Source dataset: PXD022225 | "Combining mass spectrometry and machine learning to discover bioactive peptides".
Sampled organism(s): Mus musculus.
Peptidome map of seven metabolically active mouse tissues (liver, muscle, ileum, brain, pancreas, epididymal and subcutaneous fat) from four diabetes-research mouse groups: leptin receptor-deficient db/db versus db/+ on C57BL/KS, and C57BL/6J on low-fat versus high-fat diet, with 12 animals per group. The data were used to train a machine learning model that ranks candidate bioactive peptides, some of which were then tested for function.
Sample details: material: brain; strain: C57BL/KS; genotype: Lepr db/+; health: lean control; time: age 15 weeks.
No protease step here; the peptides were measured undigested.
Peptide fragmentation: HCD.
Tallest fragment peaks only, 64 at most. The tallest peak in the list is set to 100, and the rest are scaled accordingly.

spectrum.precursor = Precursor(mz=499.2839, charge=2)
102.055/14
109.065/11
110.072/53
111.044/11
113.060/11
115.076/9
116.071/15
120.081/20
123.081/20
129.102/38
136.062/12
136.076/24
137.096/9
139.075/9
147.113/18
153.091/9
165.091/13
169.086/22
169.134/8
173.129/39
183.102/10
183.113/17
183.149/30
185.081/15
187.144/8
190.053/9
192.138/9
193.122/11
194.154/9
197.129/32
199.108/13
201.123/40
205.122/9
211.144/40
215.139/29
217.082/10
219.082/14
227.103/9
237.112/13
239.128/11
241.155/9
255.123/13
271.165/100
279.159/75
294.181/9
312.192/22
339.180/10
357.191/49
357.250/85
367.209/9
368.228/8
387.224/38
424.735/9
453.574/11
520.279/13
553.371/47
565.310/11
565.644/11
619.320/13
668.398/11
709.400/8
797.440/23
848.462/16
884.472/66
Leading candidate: ISEDPVPIK
Confidence: 99%
Matched intensity: 30%
Cleavages seen: 6 of 8
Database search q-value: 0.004
Identified fragments: y1 at 147.113, y3 at 357.250, y5 at 553.371, y6 at 668.398, y7 at 797.440, y8 at 884.472, b2 at 201.123, y1-H2O at 129.102, b2-H2O at 183.113, a2 at 173.129, int. PVP at 294.181, immonium E at 102.055